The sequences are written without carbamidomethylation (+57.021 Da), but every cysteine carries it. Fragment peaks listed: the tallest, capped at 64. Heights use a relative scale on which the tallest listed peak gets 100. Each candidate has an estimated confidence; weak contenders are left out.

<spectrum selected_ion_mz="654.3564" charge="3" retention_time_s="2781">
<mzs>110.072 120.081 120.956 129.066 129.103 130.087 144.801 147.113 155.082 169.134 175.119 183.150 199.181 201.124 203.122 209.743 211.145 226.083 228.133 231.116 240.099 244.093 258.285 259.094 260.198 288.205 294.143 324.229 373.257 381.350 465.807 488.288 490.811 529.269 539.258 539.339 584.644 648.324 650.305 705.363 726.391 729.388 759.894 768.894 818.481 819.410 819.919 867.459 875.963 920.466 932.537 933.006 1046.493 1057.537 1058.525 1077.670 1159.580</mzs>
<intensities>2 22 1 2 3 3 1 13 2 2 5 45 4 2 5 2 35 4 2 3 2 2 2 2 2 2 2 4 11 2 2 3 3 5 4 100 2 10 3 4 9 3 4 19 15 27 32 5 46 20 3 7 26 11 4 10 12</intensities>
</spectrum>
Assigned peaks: {"imm(H)": 110.072, "internal GA": 129.066, "y1": 175.119, "a2": 183.150, "b2": 211.145, "b3": 324.229, "y3": 373.257, "y4": 488.288, "y9^2": 529.269, "y11^2": 648.324, "y6": 726.391, "y14-18^2": 759.894, "y14^2": 768.894, "y15^2": 819.410, "y15^2 iso1": 819.919, "y16-17^2": 867.459, "y16^2": 875.963, "y8": 920.466, "y9": 1057.537}
Candidate: PLLTGAITHHGHHTDVVR
Probability correct: 99%
Could also be: none close
Modifications: none
Elemental formula: C86H137N29O24
Calculated monoisotopic mass: 1960.0391 Da
Error: +4.2 ppm
Share of listed intensity explained: 51%
Bonds covered: 10 of 17
Protein's organism: Homo sapiens
Observed mass: 1960.047 Da
Residues the ladder does not order: P1-L2, G5-I7, T8-H9, G11-H12, H13-T14

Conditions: Source organism: Homo sapiens. Fragmentation | HCD.